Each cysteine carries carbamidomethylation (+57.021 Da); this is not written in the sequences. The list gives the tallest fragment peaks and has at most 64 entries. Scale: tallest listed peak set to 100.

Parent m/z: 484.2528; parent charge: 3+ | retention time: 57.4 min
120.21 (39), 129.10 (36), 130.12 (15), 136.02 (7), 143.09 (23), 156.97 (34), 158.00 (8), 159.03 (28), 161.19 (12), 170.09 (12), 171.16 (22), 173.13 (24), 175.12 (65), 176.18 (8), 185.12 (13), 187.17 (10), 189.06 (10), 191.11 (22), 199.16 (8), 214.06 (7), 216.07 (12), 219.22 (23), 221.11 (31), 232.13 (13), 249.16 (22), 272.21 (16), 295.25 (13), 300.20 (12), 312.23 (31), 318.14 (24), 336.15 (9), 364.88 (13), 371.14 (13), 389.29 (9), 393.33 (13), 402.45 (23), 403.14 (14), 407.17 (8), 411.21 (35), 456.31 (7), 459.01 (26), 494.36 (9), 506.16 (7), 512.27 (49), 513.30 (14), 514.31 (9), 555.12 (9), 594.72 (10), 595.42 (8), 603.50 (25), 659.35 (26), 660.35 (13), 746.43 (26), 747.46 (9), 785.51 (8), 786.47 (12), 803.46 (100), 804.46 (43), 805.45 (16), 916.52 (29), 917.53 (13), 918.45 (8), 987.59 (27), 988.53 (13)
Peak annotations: 120.21 (Imm-F); 129.10 (b2); 175.12 (y1); 216.07 (b3); 312.23 (y2); 393.33 (y7-H2O 2+ or y3-H2O); 402.45 (y7 2+); 411.21 (y3); 459.01 (y8 2+); 494.36 (y9 2+ or y4-H2O); 512.27 (y4); 513.30 (y4 isotope); 659.35 (y5); 660.35 (y5 isotope); 746.43 (y6); 747.46 (y6 isotope); 803.46 (y7); 804.46 (y7 isotope); 916.52 (y8); 917.53 (y8 isotope); 987.59 (y9); 988.53 (y9 isotope)
Candidates: {"GASTFALGSFTVHR": "99%"}
Modified residues: none
Error: +0.1 ppm
Share of listed intensity explained: 52%
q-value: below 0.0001
Neutral mass: 1449.737 Da
Residues the ladder does not order: G1-A2, T4-F5

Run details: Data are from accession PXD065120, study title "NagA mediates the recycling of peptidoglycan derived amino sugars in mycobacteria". Sample organism: Mycolicibacterium smegmatis. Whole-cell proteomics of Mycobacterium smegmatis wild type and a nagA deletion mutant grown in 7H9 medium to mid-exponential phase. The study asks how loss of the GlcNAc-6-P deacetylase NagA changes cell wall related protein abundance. Recorded for this sample: material: whole cells; medium: Middlebrook 7H9; time: mid-exponential phase (OD600 0.8); genotype: wild type. Cleavage enzyme: trypsin. The mass spectrometer was Orbitrap Fusion. Fragments were measured at unit resolution, so match them within 0.5 m/z.